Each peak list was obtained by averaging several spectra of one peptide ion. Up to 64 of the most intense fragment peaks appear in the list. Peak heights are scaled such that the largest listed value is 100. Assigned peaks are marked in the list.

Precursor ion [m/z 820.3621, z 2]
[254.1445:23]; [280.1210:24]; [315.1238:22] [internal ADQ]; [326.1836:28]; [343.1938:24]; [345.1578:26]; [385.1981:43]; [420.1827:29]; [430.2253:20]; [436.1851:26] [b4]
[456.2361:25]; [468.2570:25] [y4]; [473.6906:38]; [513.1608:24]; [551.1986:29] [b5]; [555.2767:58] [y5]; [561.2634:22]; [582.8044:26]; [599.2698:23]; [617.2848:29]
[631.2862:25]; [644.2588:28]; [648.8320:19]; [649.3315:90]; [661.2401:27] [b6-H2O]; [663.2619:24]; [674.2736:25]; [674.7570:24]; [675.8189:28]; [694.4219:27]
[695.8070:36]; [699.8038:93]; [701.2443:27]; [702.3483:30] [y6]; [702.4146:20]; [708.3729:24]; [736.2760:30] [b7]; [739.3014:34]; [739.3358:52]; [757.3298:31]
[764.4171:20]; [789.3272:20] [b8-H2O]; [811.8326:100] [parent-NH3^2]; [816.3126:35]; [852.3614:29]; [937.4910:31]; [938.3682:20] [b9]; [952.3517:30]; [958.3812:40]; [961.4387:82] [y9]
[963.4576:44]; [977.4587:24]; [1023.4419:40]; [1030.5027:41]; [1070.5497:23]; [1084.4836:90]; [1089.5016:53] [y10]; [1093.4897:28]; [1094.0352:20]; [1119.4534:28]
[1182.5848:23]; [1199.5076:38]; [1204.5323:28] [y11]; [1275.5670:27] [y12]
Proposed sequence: YSNADQGAMFSPSHK, 99%
Mods: none
Molecular formula: C70H102N20O24S
Theoretical neutral mass: 1638.7097 Da
Intensity explained: 27%

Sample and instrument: Taxonomy: Zea mays. Fragment ions were generated by CID.